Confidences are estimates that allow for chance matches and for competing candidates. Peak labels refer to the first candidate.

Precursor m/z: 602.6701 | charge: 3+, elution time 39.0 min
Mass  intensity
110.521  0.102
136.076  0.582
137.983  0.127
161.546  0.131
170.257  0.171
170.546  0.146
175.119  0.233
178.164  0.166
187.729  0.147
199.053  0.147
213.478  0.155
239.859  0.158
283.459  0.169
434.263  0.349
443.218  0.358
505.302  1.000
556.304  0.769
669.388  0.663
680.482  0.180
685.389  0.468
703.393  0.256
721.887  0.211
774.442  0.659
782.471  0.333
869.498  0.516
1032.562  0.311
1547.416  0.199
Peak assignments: immonium Y 136.08, y1 175.12, b1 434.26, y3 443.22, b2 505.30, y4 556.30, y5 669.39, b4-H2O 685.39, b4 703.39, b5 774.44, y6 782.47, y7 869.50, y8 1032.56
Putative peptide: [+304.2071]-EAPTAYSLLIMHR
Posterior probability: 99%
Formula: C75[13C]7H133N19[15N]2O22S
Calculated mass: 1804.9830 Da
Matched intensity: 75%
Bonds covered: 10 of 12
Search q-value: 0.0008
Source protein: Amidophosphoribosyltransferase (PPAT, Q06203)
Location: 179-191
Protein's organism: Homo sapiens
Residues whose order the peaks leave open: P3-T4, M11-H12

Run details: The sample was obtained from Homo sapiens. Sample details: strain: HAP1; material: cells; genotype: MTHFD1 K56R; extract: BFP pulldown. Cleavage enzyme: trypsin. Fragmentation: HCD; instrument: Orbitrap Fusion Lumos.